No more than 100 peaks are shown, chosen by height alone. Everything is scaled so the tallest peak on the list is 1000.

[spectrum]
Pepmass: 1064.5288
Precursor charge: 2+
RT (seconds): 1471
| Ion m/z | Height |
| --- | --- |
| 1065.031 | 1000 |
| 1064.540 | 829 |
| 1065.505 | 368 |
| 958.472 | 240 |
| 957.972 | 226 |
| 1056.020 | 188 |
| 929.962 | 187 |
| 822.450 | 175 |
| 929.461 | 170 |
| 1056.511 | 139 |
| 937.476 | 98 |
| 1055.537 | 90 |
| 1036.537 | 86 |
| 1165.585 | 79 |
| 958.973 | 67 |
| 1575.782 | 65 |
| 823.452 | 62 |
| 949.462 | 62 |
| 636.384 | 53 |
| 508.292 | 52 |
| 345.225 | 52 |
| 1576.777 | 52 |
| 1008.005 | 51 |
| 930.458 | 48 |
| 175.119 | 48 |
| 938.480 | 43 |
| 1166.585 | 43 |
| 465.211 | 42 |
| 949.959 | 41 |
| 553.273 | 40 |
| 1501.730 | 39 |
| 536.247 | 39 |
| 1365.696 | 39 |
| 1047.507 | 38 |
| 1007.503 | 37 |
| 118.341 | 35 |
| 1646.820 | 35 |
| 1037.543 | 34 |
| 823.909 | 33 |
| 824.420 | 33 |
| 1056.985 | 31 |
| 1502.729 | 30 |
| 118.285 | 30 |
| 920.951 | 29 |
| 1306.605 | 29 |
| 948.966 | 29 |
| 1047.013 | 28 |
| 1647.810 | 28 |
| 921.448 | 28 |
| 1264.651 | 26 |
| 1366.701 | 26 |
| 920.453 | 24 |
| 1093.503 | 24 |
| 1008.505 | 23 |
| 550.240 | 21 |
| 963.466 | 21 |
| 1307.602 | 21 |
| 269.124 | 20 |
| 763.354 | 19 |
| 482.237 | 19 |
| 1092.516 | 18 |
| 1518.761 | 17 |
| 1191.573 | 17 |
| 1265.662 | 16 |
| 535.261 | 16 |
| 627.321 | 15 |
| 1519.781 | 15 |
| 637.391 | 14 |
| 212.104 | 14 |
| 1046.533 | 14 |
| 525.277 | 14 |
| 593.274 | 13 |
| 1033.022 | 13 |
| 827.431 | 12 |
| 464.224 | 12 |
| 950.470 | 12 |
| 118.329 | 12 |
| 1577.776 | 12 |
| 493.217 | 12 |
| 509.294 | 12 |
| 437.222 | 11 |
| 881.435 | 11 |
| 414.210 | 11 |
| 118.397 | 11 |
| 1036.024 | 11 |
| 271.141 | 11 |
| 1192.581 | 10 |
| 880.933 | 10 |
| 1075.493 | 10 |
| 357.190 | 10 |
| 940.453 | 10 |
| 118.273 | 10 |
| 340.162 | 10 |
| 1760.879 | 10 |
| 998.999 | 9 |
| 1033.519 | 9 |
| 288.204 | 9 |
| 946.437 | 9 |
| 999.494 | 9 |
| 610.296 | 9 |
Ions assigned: 175.12 (y1); 212.10 (int. PN); 269.12 (int. GPN); 271.14 (b4); 288.20 (y2); 340.16 (int. GPNA); 345.23 (y3); 464.22 (b6-H2O); 465.21 (b6-NH3); 482.24 (b6); 493.22 (int. PNAGH[Oxidation]); 508.29 (y4); 509.29 (y4 isotope); 525.28 (a7); 535.26 (b7-H2O); 536.25 (b7-NH3); 553.27 (b7); 593.27 (b8-NH3); 610.30 (b8); 636.38 (y5); 637.39 (y5 isotope); 763.35 (b9); 822.45 (y7); 823.45 (y7 isotope); 823.91 (y15(2+)); 880.93 (y16(2+)); 881.44 (y16(2+) isotope); 920.45 (y8-NH3); 929.46 (y17(2+)); 929.96 (y17(2+) isotope); 930.46 (y17(2+) 2nd isotope); 937.48 (y8); 938.48 (y8 isotope); 946.44 (b11-NH3); 948.97 (y18-H2O(2+)); 949.46 (y18-NH3(2+)); 949.96 (y18-NH3(2+) isotope); 957.97 (y18(2+)); 958.47 (y18(2+) isotope); 958.97 (y18(2+) 2nd isotope); 963.47 (b11); 999.00 (y19-NH3(2+)); 999.49 (y19-NH3(2+) isotope); 1007.50 (y19(2+)); 1008.01 (y19(2+) isotope); 1008.51 (y19(2+) 2nd isotope); 1036.02 (y20(2+)); 1036.54 (y9); 1037.54 (y9 isotope); 1056.02 (precursor-NH3(2+)); 1075.49 (b12-NH3); 1092.52 (b12); 1165.59 (y10); 1166.59 (y10 isotope); 1191.57 (b13); 1192.58 (b13 isotope); 1264.65 (y11); 1265.66 (y11 isotope); 1306.61 (b14); 1307.60 (b14 isotope); 1365.70 (y12); 1366.70 (y12 isotope); 1501.73 (y13-NH3); 1502.73 (y13-NH3 isotope); 1518.76 (y13); 1575.78 (y14); 1576.78 (y14 isotope); 1577.78 (y14 2nd isotope); 1646.82 (y15); 1647.81 (y15 isotope); 1760.88 (y16)
Interpretation: GGVGPNAGH[Oxidation]TVEVDGEKYGIR
How sure: very likely
Error: +4.0 ppm | Share of listed intensity explained: 52% | Bond coverage: 19 of 20 | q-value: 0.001 | Protein: Adenylosuccinate synthetase (purA, Q6LXC0) | Residues: 35-55 | Protein's organism: Methanococcus maripaludis | Order not fixed by the main ion series: G15-E16

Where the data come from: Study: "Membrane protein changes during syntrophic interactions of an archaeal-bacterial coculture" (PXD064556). Species in the dataset: Nitratidesulfovibrio vulgaris str. Hildenborough and Methanococcus maripaludis S2. For digestion, trypsin was used. Peptides were fragmented with HCD and the spectra were recorded on Orbitrap Exploris 480.